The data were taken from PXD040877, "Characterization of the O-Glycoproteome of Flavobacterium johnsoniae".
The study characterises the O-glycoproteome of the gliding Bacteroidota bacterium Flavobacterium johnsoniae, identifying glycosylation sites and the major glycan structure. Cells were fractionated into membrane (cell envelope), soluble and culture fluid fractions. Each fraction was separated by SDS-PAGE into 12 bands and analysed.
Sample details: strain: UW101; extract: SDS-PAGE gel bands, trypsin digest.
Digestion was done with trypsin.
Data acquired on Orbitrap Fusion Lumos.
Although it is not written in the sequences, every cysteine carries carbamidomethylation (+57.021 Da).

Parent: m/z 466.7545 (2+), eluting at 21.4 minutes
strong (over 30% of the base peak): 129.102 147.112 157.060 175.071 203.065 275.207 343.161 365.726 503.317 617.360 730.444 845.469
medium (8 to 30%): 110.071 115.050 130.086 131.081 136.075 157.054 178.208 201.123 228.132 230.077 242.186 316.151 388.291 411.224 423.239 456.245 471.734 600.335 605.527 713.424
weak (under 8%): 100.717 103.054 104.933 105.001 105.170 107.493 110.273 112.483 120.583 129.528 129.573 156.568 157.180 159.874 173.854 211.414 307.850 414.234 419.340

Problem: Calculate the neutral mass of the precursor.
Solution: Subtract 1.00728 from the m/z and multiply the result by 2: 931.494 Da.

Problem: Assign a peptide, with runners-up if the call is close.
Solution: {"SDLNDLKK": "secure, 99%"}

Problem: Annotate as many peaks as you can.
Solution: 147.112 y1; 275.207 y2; 388.291 y3; 503.317 y4; 617.360 y5; 730.444 y6; 365.726 y6²⁺; 845.469 y7; 423.239 y7²⁺; 203.065 b2; 316.151 b3; 129.102 y1-H2O; 130.086 y1-NH3; 600.335 y5-NH3; 713.424 y6-NH3; 414.234 y7-H2O²⁺; 175.071 a2; 228.132 internal-LN; 230.077 internal-ND; 242.186 internal-LK; 343.161 internal-DLN; 456.245 internal-LNDL

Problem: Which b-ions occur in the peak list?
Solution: b2 and b3.

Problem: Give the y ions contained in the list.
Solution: y1, y2, y3, y4, y5, y6 and y7.